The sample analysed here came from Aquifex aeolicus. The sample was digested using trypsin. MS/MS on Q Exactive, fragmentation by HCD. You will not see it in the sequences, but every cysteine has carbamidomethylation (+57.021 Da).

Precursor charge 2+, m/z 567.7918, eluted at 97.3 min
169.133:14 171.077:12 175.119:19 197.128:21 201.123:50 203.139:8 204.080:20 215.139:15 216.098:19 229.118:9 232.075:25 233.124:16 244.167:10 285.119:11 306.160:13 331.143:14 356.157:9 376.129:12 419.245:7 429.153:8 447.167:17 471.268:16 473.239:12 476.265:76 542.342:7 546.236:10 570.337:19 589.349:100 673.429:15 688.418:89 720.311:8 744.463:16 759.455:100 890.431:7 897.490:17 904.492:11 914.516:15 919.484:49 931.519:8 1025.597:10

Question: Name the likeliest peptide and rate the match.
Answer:
#1 SGACAVLGIMR, probability 99%

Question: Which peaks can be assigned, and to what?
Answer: y1 = 175.119 | int(AC-28) = 204.080 | b3 = 216.098 | int(AC) = 232.075 | y2 = 306.160 | int(CAV) = 331.143 | b4 = 376.129 | y3 = 419.245 | b5-18 = 429.153 | b5 = 447.167 | y4 = 476.265 | b6 = 546.236 | y5 = 589.349 | y6 = 688.418 | y7 = 759.455 | y8 = 919.484